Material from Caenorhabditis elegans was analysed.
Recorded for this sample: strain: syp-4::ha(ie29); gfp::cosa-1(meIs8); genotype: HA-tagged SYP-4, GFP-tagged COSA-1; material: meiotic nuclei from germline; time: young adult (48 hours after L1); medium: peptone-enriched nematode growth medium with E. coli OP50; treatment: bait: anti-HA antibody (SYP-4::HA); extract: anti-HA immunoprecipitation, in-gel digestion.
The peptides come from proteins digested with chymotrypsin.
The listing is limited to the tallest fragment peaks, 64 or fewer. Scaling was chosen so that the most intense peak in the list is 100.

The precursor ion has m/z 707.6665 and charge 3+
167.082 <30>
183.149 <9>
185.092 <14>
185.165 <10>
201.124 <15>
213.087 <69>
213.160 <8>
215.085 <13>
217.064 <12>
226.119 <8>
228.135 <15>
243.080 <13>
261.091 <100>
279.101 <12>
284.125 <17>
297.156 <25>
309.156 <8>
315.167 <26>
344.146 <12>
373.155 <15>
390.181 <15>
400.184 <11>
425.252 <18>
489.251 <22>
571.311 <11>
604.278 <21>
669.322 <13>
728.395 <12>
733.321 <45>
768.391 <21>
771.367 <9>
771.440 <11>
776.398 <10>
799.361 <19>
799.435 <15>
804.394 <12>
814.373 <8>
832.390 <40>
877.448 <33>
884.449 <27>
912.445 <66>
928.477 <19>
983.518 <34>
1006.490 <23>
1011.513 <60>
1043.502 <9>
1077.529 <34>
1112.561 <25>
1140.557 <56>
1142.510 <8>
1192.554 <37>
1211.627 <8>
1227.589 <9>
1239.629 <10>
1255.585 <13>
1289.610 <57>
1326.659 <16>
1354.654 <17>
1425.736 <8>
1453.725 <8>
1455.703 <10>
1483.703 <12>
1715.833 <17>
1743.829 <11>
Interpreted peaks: y2 = 279.101, y6 = 776.398, y7 = 877.448, y8 = 1006.490, y9 = 1077.529, y10 = 1192.554, y11 = 1289.610, b3 = 390.181, b4 = 489.251, b5 = 604.278, b6 = 733.321, b7 = 832.390, b15 = 1743.829, y2-H2O = 261.091, b3-NH3 = 373.155, b4-CH4SO = 425.252, b6-CH4SO = 669.322, b7-CH4SO = 768.391, b7-H2O = 814.373, a7 = 804.394, a15 = 1715.833, PDA internal = 284.125, VDE internal = 344.146
Peptide matches:
1. M(ox)NKVDEVPDAETRELVEM (0.99)
Elemental formula: C87H145N23O34S2
Precursor error: +0.5 ppm
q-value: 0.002
Cleavage: one end was not made by the enzyme